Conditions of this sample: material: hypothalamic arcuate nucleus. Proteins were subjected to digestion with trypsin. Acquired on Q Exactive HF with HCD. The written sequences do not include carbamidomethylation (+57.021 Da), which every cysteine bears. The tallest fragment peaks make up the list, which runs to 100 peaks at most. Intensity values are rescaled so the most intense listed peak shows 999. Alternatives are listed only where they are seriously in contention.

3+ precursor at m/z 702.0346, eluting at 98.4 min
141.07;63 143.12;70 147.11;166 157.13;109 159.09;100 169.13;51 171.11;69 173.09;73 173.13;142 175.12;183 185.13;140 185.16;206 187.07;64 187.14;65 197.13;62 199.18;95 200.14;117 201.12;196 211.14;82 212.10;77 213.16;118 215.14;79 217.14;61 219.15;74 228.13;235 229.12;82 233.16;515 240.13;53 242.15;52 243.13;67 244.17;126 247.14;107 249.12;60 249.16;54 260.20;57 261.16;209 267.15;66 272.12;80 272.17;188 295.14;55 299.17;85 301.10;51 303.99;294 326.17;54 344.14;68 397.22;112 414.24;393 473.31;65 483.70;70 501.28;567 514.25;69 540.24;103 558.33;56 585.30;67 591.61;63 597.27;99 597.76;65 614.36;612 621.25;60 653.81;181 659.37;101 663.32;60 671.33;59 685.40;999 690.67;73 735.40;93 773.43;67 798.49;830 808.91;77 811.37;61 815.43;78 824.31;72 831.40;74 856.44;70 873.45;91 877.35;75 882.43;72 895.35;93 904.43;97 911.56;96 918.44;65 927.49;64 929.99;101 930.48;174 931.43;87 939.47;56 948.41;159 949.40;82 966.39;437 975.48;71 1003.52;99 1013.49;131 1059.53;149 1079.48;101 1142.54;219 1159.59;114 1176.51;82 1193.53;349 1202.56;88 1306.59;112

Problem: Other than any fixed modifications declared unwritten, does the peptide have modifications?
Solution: Yes (oxidation on M6).

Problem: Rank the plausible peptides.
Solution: GFGGAM(ox)TDAAALNILALSPAAR [0.99]

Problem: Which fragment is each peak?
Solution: {"175.12": "y1", "240.13": "PAA internal", "299.17": "y6-NH3²⁺", "397.22": "y4-NH3", "414.24": "y4", "501.28": "y5", "614.36": "y6", "685.40": "y7", "798.49": "y8", "824.31": "b9", "877.35": "b10-H2O", "895.35": "b10", "911.56": "y9", "966.39": "b11", "1079.48": "b12", "1176.51": "b13-NH3", "1193.53": "b13", "1306.59": "b14"}

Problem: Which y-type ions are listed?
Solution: y1, y4, y5, y6, y7, y8 and y9.

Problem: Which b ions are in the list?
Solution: b9, b10, b11, b12, b13 and b14.

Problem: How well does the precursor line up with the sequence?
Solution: With a calculated m/z of 702.0334, the error comes to +1.8 ppm.